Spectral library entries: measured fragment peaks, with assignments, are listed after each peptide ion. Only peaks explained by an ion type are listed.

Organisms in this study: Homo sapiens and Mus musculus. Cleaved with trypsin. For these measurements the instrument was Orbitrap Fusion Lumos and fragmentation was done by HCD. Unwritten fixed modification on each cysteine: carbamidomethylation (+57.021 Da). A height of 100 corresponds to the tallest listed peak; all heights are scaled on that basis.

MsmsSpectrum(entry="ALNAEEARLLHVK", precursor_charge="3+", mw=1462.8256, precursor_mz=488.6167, Mz=[147.113, 157.134, 158.093, 185.129, 186.087, 228.135, 237.135, 246.182, 299.172, 383.241, 418.778, 483.299, 538.815, 547.821, 583.339, 631.355, 631.848, 640.360, 688.389, 696.902, 965.589, 1094.631], intensity=[5, 43, 2, 11, 2, 2, 2, 9, 3, 4, 4, 5, 2, 9, 23, 4, 21, 100, 4, 7, 3, 2], ann=["y1", "a2", "NA-CO internal", "b2", "NA internal", "LN internal", "HV internal", "y2", "b3", "y3", "y7^2+", "y8^2+", "y9-H2O^2+", "y9^2+", "y10^2+", "y11-H2O^2+", "y11-NH3^2+", "y11^2+", "y12-NH3^2+", "y12^2+", "y8", "y9"])
Confidence in the match: 99%

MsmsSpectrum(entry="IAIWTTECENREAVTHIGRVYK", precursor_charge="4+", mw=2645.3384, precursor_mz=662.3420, Mz=[147.113, 157.134, 159.092, 185.129, 272.176, 288.135, 298.213, 300.171, 436.759, 484.292, 487.283, 622.367, 654.324, 688.009, 688.343, 721.692, 722.026, 735.451, 783.718, 784.052, 821.412, 821.746, 845.091, 845.426, 872.509, 916.462, 973.556, 980.984, 981.487, 1031.508, 1073.523, 1082.032, 1082.533, 1175.071, 1175.573], intensity=[5, 27, 20, 36, 11, 4, 9, 10, 7, 4, 7, 13, 4, 15, 22, 51, 82, 13, 51, 100, 17, 37, 11, 24, 8, 7, 8, 6, 10, 20, 4, 24, 36, 6, 12], ann=["y1", "a2", "immonium W", "b2", "IW-CO internal", "WT internal", "b3", "IW internal", "y7^2+", "b4", "y8^2+", "y5", "y16^3+", "y17^3+", "y17^3+ iso1", "y18^3+", "y18^3+ iso1", "y6", "y19^3+", "y19^3+ iso1", "y20^3+", "y20^3+ iso1", "y21^3+", "y21^3+ iso1", "y7", "y15^2+", "y8", "y16^2+", "y16^2+ iso1", "y17^2+", "y18-NH3^2+", "y18^2+", "y18^2+ iso1", "y19^2+", "y19^2+ iso1"])
Confidence in the match: 99%

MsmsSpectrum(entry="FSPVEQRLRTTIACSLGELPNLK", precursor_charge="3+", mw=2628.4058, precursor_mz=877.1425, Mz=[147.113, 184.108, 207.113, 212.103, 235.108, 242.187, 260.197, 325.188, 357.214, 374.240, 454.267, 471.293, 557.312, 584.377, 770.440, 799.109, 828.446, 830.434, 871.140, 871.473, 873.953, 874.455, 883.527, 930.492, 959.004, 970.559, 1014.522, 1023.525, 1035.575, 1071.064, 1071.561, 1080.067, 1091.587, 1130.586, 1177.109, 1185.615, 1189.645, 1198.161, 1201.623, 1233.651, 1242.157, 1242.658], intensity=[12, 3, 3, 16, 3, 2, 15, 9, 3, 4, 11, 48, 3, 14, 6, 6, 5, 2, 11, 27, 5, 6, 2, 7, 11, 3, 3, 100, 3, 2, 5, 78, 2, 2, 3, 46, 4, 3, 3, 3, 15, 26], ann=["y1", "PN-CO internal", "a2", "PN internal", "b2", "y2-H2O", "y2", "LPN internal", "y6^2+", "y3", "y4-NH3", "y4", "b9^2+", "y5", "y7", "y21^3+", "y15-NH3^2+", "b14^2+", "prec-H2O^3+", "prec-NH3^3+", "b15^2+", "b15^2+ iso1", "y8", "b16^2+", "b17^2+", "y9", "b18-H2O^2+", "b18^2+", "y18^2+", "b19-H2O^2+", "b19-NH3^2+", "b19^2+", "y19-NH3^2+", "y10", "b21-NH3^2+", "b21^2+", "y21-NH3^2+", "y21^2+", "y11", "b22-NH3^2+", "b22^2+", "b22^2+ iso1"])
Confidence in the match: 99%